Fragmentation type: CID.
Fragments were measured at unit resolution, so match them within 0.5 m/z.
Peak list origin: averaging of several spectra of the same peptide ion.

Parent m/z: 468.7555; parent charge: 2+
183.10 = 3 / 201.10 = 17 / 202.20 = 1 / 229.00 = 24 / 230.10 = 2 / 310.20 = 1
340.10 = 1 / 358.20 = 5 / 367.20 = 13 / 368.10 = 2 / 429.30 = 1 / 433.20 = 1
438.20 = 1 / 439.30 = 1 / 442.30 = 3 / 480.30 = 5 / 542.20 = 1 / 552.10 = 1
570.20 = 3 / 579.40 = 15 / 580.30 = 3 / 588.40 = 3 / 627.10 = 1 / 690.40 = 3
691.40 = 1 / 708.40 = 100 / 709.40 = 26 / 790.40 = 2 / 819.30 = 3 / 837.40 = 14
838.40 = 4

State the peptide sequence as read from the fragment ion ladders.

Precursor m/z 468.7555, charge 2+, neutral mass 935.496 Da.

y ladder (C-terminus first), start = water + proton (19.018):
y2 310.20: +291.18 = perhaps K/Q + Y (order unknown)
y3 367.20: +57.00 = G
y4 480.30: +113.10 = L/I
y5 579.40: +99.10 = V
y6 708.40: +129.00 = E
y7 837.40: +129.00 = E
Intact peptide (MH+) less the final y ion: 99.10 = V

Beginning at a proton (1.007), read the b ions from the N-terminus:
b2 229.00: +227.99 = perhaps D + L/I, or E + V, or M + P, or N + N (order unknown)
b3 358.20: +129.20 = E
b5 570.20: +212.00 = perhaps D + P, or L/I + V (order unknown)
b7 790.40: +220.20 = perhaps G + Y (order unknown)
Subtract the last b ion from the whole peptide (MH+, less water): 128.09 = K/Q

The complement of y 310.20 lies 163.09 from b 790.40: Y

The match is the peptide VEEVLGYK. Its calculated mass is 935.496 Da. Note that the steps do not separate L from I or K from Q.

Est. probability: 0.99
Fragment matches: 201.10 (a2+), 229.00 (b2+), 310.20 (y2+), 358.20 (b3+), 367.20 (y3+), 368.10 (y3+ iso1), 480.30 (y4+), 570.20 (b5+), 579.40 (y5+), 580.30 (y5+ iso1), 690.40 (y6-H2O+), 708.40 (y6+), 709.40 (y6+ iso1), 790.40 (b7+), 819.30 (y7-H2O+), 837.40 (y7+), 838.40 (y7+ iso1)